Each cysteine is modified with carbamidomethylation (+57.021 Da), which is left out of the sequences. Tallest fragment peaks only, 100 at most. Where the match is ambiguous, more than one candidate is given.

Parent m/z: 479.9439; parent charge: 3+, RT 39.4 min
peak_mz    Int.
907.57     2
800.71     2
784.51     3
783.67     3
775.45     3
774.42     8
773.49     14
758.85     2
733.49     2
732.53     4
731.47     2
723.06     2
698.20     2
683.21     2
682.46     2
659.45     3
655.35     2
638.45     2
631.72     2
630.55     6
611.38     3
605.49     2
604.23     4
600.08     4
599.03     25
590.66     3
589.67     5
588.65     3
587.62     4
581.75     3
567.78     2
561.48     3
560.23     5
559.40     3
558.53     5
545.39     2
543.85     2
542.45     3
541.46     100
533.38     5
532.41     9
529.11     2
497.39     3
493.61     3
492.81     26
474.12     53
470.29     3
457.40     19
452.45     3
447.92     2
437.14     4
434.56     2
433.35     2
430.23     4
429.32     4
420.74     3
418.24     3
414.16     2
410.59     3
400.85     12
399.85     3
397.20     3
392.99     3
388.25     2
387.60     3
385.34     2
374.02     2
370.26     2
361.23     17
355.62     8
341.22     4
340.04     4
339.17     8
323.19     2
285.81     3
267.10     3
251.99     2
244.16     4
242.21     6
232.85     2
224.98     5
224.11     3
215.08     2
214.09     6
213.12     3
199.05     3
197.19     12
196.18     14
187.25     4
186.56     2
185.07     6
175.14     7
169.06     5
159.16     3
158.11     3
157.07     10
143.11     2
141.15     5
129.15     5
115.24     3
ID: QLDPAITASRPLR
Estimated confidence: secure
Formula: C62H108N20O19
Error: -0.1 ppm
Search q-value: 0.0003
From protein: DNA ligase (ligA, A9VWA4)
Position in protein: 225-237
Species: Methylorubrum extorquens
Order not fixed by the main ion series: Q1-L2, D3-P4, T7-R10, P11-L12
Annotated peaks: y1 at 175.14 | y3 at 385.34 | y7++ at 400.85 | y8++ at 457.40 | y9++ at 492.81 | y11++ at 599.03 | b2 at 242.21 | b6 at 638.45 | y1-H2O at 157.07 | y10-H2O++ at 532.41 | y10-H2O+++ or y10-NH3+++ at 355.62 | b7-H2O++ or y10+++ at 361.23 | y4 or y10++ at 541.46 | parent-H2O+++ at 474.12

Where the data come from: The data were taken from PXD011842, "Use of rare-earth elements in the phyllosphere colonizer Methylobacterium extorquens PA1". The specimen is from Methylorubrum extorquens PA1. Experimental condition: strain: PA1; material: bacterial cells. Digestion of the proteins employed trypsin. Tandem mass spectra were obtained on Orbitrap Fusion by means of HCD fragmentation. Fragment tolerance: 0.5 m/z.